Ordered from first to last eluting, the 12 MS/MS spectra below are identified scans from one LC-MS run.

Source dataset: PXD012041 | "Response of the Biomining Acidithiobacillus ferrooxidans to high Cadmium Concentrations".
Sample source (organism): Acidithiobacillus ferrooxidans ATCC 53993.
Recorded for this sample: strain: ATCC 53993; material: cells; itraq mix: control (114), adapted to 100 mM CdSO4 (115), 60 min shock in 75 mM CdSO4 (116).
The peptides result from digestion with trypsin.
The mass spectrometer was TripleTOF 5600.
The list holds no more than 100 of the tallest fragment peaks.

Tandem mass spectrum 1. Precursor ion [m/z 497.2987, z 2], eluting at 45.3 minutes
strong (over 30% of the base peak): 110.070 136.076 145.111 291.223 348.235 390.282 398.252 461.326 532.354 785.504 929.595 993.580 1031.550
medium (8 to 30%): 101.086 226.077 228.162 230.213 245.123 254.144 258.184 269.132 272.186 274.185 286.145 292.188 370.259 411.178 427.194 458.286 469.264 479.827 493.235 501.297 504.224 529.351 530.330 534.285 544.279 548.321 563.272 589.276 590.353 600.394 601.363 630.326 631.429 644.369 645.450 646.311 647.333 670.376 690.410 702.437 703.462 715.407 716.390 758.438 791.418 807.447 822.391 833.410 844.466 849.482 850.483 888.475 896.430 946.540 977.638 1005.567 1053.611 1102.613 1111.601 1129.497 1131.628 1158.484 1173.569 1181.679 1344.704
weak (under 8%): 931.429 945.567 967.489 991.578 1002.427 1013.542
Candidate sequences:
1. (itraq4)-M(ox)GIALGK(itraq4)	90%
Molecular formula: C38[13C]6H80N10[15N]2O11S | Calculated monoisotopic mass: 992.5932 Da | Mass error: -10.4 ppm | Share of listed intensity explained: 11% | Bond coverage: 4 of 6
Identified fragments: y1-17 274.185, y2 348.235, b3-64 398.252, y3 461.326, y4 532.354, y5 645.450

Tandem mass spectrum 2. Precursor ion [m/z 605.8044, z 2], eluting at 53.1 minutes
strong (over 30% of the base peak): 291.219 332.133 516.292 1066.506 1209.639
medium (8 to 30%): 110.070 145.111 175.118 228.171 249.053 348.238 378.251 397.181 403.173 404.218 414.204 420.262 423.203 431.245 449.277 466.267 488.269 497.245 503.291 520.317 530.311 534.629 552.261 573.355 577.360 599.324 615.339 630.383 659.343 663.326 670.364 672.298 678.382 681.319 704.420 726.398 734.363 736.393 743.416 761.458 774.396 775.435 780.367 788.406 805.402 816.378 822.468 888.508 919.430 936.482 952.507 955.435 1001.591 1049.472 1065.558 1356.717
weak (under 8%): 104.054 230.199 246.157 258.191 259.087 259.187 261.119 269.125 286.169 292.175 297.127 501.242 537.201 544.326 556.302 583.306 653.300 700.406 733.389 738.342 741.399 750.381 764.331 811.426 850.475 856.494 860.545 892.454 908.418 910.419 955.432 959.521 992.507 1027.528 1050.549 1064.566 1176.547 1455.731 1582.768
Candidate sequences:
1. (itraq4)-FMEEVQQR	90%
Molecular formula: C49[13C]3H83N14[15N]O16S | Calculated monoisotopic mass: 1209.5934 Da | Mass error: +0.7 ppm | Share of listed intensity explained: 10% | Bond coverage: 6 of 7
Identified fragments: imm(M) 104.054, y1 175.118, b1 292.175, y3-17 414.204, y4 530.311, b3 552.261, y5 659.343, b5 780.367, b6 908.418, y7 919.430
Further peaks fit a co-eluting peptide: (itraq4)-TVGNM(ox)AAMEATGATGK(itraq4), charge 3, m/z 605.31; its peaks: y4 520.317, b5 663.326, y6 678.382, b6 734.363

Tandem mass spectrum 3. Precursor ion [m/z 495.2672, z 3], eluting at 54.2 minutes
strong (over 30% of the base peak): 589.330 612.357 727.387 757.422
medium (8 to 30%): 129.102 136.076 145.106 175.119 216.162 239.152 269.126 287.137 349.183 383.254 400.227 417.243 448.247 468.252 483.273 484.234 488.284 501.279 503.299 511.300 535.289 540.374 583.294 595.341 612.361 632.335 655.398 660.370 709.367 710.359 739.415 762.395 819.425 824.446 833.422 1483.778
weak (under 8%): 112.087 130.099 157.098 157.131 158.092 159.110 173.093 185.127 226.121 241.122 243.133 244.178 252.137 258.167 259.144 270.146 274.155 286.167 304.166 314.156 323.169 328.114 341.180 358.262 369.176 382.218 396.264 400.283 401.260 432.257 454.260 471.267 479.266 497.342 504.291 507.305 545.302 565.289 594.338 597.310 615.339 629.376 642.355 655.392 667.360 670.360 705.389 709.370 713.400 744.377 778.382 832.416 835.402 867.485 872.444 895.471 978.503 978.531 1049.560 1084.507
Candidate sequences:
1. (itraq4)-VRPDDPATALER	99%
Molecular formula: C60[13C]3H106N19[15N]O21 | Calculated monoisotopic mass: 1482.7912 Da | Mass error: -7.7 ppm | Share of listed intensity explained: 53% | Bond coverage: 10 of 11
Identified fragments: imm(R-17) 112.087, y1-17 158.092, int(AT) 173.093, y1 175.119, int(AL) 185.127, int(LE) 243.133, b1 244.178, int(PAT-18) 252.137, int(PAT) 270.146, y5-18^2 286.167, y2-17 287.137, y2 304.166, int(PDD) 328.114, int(PATA) 341.180, b2-17 383.254, y3-17 400.227, b2 400.283, y3 417.243, b7^2 448.247, y4 488.284, y5 589.330, b4-18 594.338, b4-17 595.341, b4 612.357, y6-18 642.355, y6 660.370, b5-18 709.370, b5-17 710.359, b5 727.387, y7-18 739.415, y7 757.422, b6 824.446, a7 867.485, y8 872.444, b7 895.471, b8-18 978.503, b9-18 1049.560, y10 1084.507
Further peaks fit a co-eluting peptide: (itraq4)-APSTYGGGLSVSSR, charge 3, m/z 494.92; its peaks: y3 349.183, b4 501.279, y5 535.289, y7 705.389, b7 778.382

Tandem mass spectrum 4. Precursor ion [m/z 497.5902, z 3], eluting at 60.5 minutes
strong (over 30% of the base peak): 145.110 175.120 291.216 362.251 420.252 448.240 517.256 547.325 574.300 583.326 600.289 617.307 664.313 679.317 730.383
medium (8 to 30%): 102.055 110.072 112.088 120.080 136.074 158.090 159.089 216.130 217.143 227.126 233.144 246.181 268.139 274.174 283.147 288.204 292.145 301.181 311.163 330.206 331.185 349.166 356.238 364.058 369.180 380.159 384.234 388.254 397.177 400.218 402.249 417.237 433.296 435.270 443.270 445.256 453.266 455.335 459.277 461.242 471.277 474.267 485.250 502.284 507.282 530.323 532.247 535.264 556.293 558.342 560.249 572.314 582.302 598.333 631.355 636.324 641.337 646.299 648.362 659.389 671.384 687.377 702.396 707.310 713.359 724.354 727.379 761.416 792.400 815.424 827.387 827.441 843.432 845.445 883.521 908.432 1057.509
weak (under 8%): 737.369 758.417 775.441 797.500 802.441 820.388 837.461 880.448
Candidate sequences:
1. (itraq4)-M(ox)GVSEPFYEK(itraq4)	99%
Molecular formula: C62[13C]6H103N13[15N]2O20S | Calculated monoisotopic mass: 1489.7367 Da | Mass error: +8.1 ppm | Share of listed intensity explained: 32% | Bond coverage: 9 of 9
Identified fragments: imm(E) 102.055, imm(F) 120.080, imm(Y) 136.074, intact tag 145.110, y1 291.216, b1 292.145, b2 349.166, b3-64 384.234, y2-18 402.249, y2 420.252, b3 448.240, b4-18 517.256, b4 535.264, y3 583.326, b5-18 646.299, b5 664.313, y4-17 713.359, y4 730.383, y5 827.441, b7 908.432

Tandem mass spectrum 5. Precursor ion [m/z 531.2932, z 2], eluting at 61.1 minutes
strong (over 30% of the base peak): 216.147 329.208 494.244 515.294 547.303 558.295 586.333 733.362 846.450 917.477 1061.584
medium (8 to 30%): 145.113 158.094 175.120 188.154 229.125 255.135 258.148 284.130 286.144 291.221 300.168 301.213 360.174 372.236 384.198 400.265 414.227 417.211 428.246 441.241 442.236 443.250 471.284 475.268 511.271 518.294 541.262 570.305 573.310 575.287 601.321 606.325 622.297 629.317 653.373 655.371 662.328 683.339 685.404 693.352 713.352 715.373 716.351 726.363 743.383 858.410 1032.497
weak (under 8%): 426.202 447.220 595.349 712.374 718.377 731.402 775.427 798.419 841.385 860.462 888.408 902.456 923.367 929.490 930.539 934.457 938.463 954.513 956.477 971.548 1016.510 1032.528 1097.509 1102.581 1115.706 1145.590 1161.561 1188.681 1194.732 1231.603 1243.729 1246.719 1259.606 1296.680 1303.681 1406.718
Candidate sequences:
1. (itraq4)-ALADAVMAR	99%
Molecular formula: C42[13C]3H80N13[15N]O13S | Calculated monoisotopic mass: 1060.5821 Da | Mass error: -9.6 ppm | Share of listed intensity explained: 38% | Bond coverage: 7 of 8
Identified fragments: y1-17 158.094, y1 175.120, a1 188.154, b1 216.147, y3-17 360.174, b3 400.265, b4 515.294, y5 547.303, b5 586.333, y6 662.328, b6 685.404, y7-17 716.351, y7 733.362, b7-18 798.419, y8 846.450, precursor 1061.584

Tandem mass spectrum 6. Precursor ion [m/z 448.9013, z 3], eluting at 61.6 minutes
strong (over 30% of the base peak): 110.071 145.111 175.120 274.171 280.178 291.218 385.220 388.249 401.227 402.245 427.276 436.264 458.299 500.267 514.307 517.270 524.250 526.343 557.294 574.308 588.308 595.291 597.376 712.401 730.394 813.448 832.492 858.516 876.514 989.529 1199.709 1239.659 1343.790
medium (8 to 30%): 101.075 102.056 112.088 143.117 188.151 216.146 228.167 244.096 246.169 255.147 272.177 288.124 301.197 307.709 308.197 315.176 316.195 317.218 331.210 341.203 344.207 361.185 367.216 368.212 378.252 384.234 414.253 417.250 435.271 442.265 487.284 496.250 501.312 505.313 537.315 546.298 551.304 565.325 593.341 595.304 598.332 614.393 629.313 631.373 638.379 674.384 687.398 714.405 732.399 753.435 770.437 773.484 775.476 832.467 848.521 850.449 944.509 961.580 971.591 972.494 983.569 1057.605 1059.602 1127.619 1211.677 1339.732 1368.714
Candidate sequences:
1. (itraq4)-ESYAHLPMPR	90%
Molecular formula: C57[13C]3H93N16[15N]O16S | Calculated monoisotopic mass: 1343.6778 Da | Mass error: +3.2 ppm | Share of listed intensity explained: 16% | Bond coverage: 6 of 9
Identified fragments: imm(E) 102.056, imm(H) 110.071, imm(R-17) 112.088, intact tag 145.111, y1 175.120, y2-17 255.147, y2 272.177, b2 361.185, a3 496.250, y4 500.267, b3 524.250, b4 595.291

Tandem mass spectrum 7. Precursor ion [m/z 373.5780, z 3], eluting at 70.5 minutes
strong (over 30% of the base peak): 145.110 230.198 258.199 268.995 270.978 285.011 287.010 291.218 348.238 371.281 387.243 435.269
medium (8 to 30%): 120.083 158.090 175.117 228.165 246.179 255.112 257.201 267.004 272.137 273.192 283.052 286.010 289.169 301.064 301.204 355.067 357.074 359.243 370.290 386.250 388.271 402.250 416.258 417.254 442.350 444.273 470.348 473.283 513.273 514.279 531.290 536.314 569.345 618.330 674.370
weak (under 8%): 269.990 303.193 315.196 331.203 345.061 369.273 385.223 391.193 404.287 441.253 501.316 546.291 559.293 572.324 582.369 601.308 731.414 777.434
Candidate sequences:
1. (itraq4)-IIVITSGK(itraq4)	99%
Molecular formula: C46[13C]6H95N11[15N]2O13 | Calculated monoisotopic mass: 1117.7314 Da | Mass error: -17.2 ppm | Share of listed intensity explained: 27% | Bond coverage: 6 of 7
Identified fragments: intact tag 145.110, a1 230.198, y1 291.218, y2-17 331.203, y2 348.238, b2 371.281, y3-18 417.254, y3 435.269, a3 442.350, b3 470.348, y4 536.314

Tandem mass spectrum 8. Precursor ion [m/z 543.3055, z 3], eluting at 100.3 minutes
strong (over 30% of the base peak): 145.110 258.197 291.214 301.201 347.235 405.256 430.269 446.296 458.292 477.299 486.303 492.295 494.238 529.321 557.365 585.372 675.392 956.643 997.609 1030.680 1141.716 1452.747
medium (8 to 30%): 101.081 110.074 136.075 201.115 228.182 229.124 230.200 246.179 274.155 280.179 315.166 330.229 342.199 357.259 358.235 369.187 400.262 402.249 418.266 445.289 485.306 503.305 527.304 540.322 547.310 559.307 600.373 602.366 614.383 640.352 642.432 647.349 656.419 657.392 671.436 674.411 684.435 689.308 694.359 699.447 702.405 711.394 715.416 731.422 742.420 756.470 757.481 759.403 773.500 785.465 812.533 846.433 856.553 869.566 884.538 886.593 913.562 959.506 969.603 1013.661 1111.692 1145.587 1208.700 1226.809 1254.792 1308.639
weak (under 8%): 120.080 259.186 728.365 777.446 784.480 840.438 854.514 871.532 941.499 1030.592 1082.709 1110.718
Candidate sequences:
1. (itraq4)-TTVTQIEAYWK(itraq4)	90%
Molecular formula: C70[13C]6H118N16[15N]2O21 | Calculated monoisotopic mass: 1626.8861 Da | Mass error: +5.3 ppm | Share of listed intensity explained: 13% | Bond coverage: 7 of 10
Identified fragments: imm(Y) 136.075, intact tag 145.110, y1 291.214, y2 477.299, b4 547.310, y3 640.352, b5 675.392, y4-17 694.359, y4 711.394, y5 840.438

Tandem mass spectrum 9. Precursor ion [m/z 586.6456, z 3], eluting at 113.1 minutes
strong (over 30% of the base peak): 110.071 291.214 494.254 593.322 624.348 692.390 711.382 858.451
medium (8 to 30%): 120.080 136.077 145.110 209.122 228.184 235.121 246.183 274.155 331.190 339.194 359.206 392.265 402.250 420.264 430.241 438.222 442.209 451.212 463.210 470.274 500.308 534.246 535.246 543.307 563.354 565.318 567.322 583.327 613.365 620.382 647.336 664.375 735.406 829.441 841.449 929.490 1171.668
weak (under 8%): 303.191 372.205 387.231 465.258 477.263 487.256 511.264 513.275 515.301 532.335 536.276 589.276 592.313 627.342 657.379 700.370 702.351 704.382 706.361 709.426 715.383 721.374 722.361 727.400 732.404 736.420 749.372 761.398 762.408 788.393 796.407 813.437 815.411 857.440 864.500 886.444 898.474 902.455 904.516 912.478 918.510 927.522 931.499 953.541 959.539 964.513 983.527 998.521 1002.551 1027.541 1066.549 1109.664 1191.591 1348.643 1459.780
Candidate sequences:
1. (itraq4)-WYVVHAFSGFEK(itraq4)	99%
Molecular formula: C81[13C]6H120N18[15N]2O19 | Calculated monoisotopic mass: 1756.9181 Da | Mass error: -1.8 ppm | Share of listed intensity explained: 53% | Bond coverage: 11 of 11
Identified fragments: imm(H) 110.071, imm(F) 120.080, imm(Y) 136.077, intact tag 145.110, y1 291.214, a1 303.191, b1 331.190, y2-18 402.250, y2 420.264, b2 494.254, y3 567.322, b3 593.322, y4 624.348, b4 692.390, y5 711.382, b5 829.441, y6 858.451, y7 929.490, y8 1066.549

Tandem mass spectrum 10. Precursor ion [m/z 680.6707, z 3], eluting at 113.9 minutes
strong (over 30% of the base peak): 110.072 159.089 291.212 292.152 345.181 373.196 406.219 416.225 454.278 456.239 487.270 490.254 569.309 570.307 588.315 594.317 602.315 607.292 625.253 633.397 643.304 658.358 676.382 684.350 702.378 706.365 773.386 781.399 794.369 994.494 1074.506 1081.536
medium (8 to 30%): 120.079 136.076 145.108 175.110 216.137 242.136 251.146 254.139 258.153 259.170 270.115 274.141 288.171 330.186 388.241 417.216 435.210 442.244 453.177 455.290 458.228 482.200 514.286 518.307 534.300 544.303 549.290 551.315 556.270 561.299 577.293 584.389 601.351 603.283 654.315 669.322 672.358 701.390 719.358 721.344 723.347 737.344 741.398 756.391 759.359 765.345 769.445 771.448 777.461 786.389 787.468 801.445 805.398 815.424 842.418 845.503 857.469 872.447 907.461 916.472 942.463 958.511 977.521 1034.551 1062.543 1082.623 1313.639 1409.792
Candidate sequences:
1. (itraq4)-EAAATNAWSSLAEGFQSR	99%
Molecular formula: C85[13C]3H134N25[15N]O30 | Calculated monoisotopic mass: 2038.9830 Da | Mass error: +3.6 ppm | Share of listed intensity explained: 23% | Bond coverage: 9 of 17
Identified fragments: imm(F) 120.079, intact tag 145.108, imm(W) 159.089, b3 416.225, b4 487.270, b5-18 570.307, b5 588.315, b6-18 684.350, y6 723.347, b7 773.386, y7 794.369, y8 907.461, y9 994.494, y10 1081.536

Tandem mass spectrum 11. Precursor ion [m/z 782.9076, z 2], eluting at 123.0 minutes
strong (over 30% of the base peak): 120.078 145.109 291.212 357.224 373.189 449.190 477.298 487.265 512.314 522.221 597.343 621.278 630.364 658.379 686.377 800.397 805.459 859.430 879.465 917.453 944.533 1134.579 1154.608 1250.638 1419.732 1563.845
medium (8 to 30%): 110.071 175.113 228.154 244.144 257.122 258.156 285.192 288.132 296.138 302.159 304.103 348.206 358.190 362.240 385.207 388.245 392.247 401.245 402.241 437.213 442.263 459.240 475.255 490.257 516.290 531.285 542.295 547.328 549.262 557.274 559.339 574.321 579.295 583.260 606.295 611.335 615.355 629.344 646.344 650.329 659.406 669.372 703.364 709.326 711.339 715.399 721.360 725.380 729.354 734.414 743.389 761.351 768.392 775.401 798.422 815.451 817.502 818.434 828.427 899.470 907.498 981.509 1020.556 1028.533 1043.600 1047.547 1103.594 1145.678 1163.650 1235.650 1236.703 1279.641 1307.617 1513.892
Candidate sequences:
1. (itraq4)-IC(mmts)DVPIQEWK(itraq4)	90%
Molecular formula: C65[13C]6H113N15[15N]2O18S2 | Calculated monoisotopic mass: 1563.8033 Da | Mass error: -1.7 ppm | Share of listed intensity explained: 13% | Bond coverage: 5 of 9
Identified fragments: intact tag 145.109, y1 291.212, y2 477.298, b3 522.221, b4 621.278, y6 944.533, y7 1043.600, y9 1307.617

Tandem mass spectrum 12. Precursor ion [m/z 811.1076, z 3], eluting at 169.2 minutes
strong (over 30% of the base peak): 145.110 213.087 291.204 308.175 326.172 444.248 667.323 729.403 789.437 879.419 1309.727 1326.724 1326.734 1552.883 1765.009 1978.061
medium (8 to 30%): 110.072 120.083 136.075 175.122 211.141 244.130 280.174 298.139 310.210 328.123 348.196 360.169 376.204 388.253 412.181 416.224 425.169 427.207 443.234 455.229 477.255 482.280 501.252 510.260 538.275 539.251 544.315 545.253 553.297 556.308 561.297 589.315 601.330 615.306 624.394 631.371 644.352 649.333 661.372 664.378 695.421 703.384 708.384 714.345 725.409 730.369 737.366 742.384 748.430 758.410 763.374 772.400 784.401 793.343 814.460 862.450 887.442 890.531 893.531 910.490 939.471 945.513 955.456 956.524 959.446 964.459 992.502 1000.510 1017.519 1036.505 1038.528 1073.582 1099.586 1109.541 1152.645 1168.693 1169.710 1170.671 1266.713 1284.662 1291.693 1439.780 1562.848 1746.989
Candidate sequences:
1. (itraq4)-YFPDPDLLPLVLDESRIER	90%
Molecular formula: C109[13C]3H175N26[15N]O33 | Calculated monoisotopic mass: 2430.2917 Da | Mass error: +3.8 ppm | Share of listed intensity explained: 38% | Bond coverage: 8 of 18
Identified fragments: imm(F) 120.083, imm(Y) 136.075, intact tag 145.110, y1 175.122, a1 280.174, b1 308.175, int(PDL) 326.172, int(PDPD) 425.169, b4 667.323, y6-17 772.400, y6 789.437, b6 879.419, y7-17 887.442, b7 992.502, y8-17 1000.510, y8 1017.519, y9-17 1099.586, y11-17 1309.727, y11 1326.734, y13 1552.883, y15-18 1746.989, y15 1765.009